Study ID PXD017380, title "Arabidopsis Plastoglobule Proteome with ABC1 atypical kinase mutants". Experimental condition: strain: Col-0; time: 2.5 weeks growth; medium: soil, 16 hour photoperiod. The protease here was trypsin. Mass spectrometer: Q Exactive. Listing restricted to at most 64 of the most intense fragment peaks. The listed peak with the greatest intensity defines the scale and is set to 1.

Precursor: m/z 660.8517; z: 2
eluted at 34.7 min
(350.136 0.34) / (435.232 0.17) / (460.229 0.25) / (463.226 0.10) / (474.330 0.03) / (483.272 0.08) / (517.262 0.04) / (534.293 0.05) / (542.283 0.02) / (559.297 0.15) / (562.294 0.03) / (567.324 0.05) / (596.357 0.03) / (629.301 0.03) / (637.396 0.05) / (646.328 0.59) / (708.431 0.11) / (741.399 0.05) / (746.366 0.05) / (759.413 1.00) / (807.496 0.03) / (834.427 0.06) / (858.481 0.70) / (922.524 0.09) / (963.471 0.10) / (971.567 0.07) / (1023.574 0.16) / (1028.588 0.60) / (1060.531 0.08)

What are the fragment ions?
y8 = 759.413, y9 = 858.481, y11 = 1028.588, y7 = 646.328, b3 = 350.136, y5 = 460.229, y6 = 559.297, y10 = 971.567, a5 = 534.293, y8-H2O = 741.399, b5 = 562.294, y7-NH3 = 629.301

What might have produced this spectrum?
YEGLVLSVGGNGR, confident
Further peaks fit a co-eluting peptide: VAQTDVAYTLIK, charge 2, m/z 661.37; its peaks: y4 = 474.330, y5 = 637.396, y6 = 708.431, y7 = 807.496, y8 = 922.524, y9 = 1023.574